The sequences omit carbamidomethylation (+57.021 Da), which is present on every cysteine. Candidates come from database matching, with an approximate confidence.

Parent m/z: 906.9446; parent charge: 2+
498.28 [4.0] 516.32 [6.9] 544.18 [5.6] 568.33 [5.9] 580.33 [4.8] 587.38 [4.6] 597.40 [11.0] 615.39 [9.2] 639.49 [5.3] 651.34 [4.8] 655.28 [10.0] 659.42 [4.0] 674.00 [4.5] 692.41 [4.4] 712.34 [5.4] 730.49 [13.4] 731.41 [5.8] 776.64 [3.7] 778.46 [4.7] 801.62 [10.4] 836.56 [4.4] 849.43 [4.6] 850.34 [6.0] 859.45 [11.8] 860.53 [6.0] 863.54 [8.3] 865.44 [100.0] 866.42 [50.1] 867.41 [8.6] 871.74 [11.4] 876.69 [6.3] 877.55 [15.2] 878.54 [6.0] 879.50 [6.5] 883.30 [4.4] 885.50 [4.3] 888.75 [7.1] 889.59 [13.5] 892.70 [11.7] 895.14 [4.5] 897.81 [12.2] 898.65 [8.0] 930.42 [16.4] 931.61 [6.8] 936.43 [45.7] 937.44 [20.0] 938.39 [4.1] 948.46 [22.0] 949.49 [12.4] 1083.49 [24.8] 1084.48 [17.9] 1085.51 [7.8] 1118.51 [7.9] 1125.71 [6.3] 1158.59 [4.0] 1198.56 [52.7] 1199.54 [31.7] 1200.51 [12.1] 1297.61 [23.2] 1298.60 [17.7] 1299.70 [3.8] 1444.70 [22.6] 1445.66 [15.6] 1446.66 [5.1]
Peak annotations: {"y4": 568.33, "y5 +S": 655.28, "y7 +PL": 865.44, "y8 +A": 936.43, "y9 +F": 1083.49, "y10 +D": 1198.56, "y11 +V": 1297.61, "y12 +F": 1444.70, "y15++ +PSI": 871.74, "b5": 516.32, "b6 +V": 615.39, "b7 +D": 730.49, "b8 +F": 877.55, "b9 +A": 948.46, "b11 +PL": 1158.59, "b5-H2O": 498.28, "b6-H2O": 597.40, "b7-H2O": 712.34, "b8-H2O": 859.45, "b9-H2O": 930.42, "a6": 587.38, "a8": 849.43, "prec-H2O++": 897.81, "b7 isotope": 731.41, "b8-H2O isotope": 860.53, "y7 isotope": 866.42, "b8 isotope": 878.54, "b9-H2O isotope": 931.61, "y8 isotope": 937.44, "b9 isotope": 949.49, "y9 isotope": 1084.48, "y10 isotope": 1199.54, "y11 isotope": 1298.60, "y12 isotope": 1445.66}
Best match: APSIFVDFAPLSYDDR
Estimated confidence: secure
Also possible: -
Molecular formula: C84H121N19O26 | Monoisotopic mass: 1811.8730 Da | Bond coverage: 9 of 15 | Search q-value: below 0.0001 | Measured neutral mass: 1811.875 Da | Stretches of unproven order: P2-I4, P10-L11, Y13-R16

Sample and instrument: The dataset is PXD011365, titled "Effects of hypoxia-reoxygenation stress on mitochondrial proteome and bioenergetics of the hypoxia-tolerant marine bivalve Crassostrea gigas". Material from Magallana gigas was analysed. Conditions of this sample: material: gill mitochondria; extract: phosphoprotein-enriched mitochondrial proteins. The protease used was trypsin. Low-resolution MS/MS; allow 0.5 m/z on fragment masses.